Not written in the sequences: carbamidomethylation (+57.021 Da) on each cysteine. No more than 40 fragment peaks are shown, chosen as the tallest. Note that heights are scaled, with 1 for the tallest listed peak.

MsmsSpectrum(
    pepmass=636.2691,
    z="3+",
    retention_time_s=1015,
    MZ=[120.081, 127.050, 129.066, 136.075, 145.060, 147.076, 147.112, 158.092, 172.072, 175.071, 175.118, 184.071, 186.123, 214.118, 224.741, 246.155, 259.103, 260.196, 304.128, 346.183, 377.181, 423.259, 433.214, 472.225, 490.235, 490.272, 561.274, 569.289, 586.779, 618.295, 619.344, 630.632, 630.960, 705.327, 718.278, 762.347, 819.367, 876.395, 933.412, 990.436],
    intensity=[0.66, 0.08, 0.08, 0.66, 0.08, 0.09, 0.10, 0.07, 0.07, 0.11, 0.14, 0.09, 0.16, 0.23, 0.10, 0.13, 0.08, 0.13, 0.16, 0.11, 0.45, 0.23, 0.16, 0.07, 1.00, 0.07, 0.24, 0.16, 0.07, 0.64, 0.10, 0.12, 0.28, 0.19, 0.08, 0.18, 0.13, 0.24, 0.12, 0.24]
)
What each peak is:
imm F	120.081
GS-18 internal	127.050
GA internal	129.066
imm Y	136.075
GS internal	145.060
a2	147.076
y1-17	158.092
GN internal	172.072
b2	175.071
y1	175.118
SGN internal	259.103
b3-18	304.128
y3	346.183
y4	433.214
y5-18	472.225
y5	490.235
y6	561.274
y7	618.295
y8	705.327
y9	762.347
y10	819.367
y11	876.395
y12	933.412
y13	990.436
Proposed peptides:
#1 SSFGSSGSGYGGGGGSGAGSGNR (99%)
Chemical formula: C74H111N27O33 | Calculated monoisotopic mass: 1905.7838 Da | Bond coverage: 13 of 22 | Measured neutral mass: 1905.785 Da

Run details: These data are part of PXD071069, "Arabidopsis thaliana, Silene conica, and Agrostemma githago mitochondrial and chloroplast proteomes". Recorded for this sample: organism: Arabidopsis thaliana; strain: Col-0; material: purified chloroplasts from rosette leaves; time: about 9 weeks after sowing; medium: potting mix, short day (10 h light); extract: PreOmics iST lysis, S-trap tryptic digest. The proteins underwent trypsin digestion. Fragmentation: HCD; instrument: Q Exactive HF.